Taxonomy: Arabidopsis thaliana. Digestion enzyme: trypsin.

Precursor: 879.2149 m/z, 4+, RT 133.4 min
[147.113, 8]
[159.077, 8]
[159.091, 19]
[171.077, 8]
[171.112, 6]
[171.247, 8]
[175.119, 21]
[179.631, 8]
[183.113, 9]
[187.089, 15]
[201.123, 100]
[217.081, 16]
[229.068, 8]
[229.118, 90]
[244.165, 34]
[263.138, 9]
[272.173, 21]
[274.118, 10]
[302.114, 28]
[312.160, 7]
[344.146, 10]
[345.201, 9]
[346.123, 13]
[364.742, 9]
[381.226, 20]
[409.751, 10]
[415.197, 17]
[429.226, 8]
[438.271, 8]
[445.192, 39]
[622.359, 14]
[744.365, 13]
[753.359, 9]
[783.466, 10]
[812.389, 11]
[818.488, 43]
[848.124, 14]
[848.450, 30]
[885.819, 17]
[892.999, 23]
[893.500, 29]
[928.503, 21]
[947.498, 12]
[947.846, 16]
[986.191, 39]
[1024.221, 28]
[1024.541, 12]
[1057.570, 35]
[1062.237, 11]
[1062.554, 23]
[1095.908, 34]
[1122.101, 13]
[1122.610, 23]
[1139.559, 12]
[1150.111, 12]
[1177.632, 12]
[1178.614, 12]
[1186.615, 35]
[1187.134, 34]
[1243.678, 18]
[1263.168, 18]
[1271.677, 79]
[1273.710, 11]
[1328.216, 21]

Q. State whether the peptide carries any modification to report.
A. The answer is no.

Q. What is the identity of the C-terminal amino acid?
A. Lysine (K)

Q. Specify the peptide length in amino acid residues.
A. The peptide has 30 residues.

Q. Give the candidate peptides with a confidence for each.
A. {"VETDIDWLGIEESNKPIREELTQPVLQHPK": "99%"}

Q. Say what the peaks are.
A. y1 at 147.11; immonium W at 159.09; int(LG) at 171.11; a2 at 201.12; int(TD) at 217.08; b2 at 229.12; y2 at 244.17; int(DW-CO) at 274.12; int(DW) at 302.11; b3-H2O at 312.16; int(DID) at 344.15; int(ETD) at 346.12; y3 at 381.23; y7²⁺ at 409.75; int(IDW) at 415.20; int(QPVL) at 438.27; b4 at 445.19; y5 at 622.36; y7 at 818.49; y22³⁺ at 848.12; y23³⁺ at 885.82; y15²⁺ at 893.00; y15²⁺ isotope at 893.50; y24³⁺ at 947.85; y25³⁺ at 986.19; y18²⁺ at 1057.57; y27³⁺ at 1062.24; y28³⁺ at 1095.91; y19²⁺ at 1122.10; y19²⁺ isotope at 1122.61; y20-H2O²⁺ at 1177.63; y20²⁺ at 1186.62; y22-NH3²⁺ at 1263.17; y22²⁺ at 1271.68; y23²⁺ at 1328.22

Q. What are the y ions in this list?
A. y1, y2, y3, y5, y7, y15, y18, y19, y20, y22, y23, y24, y25, y27 and y28.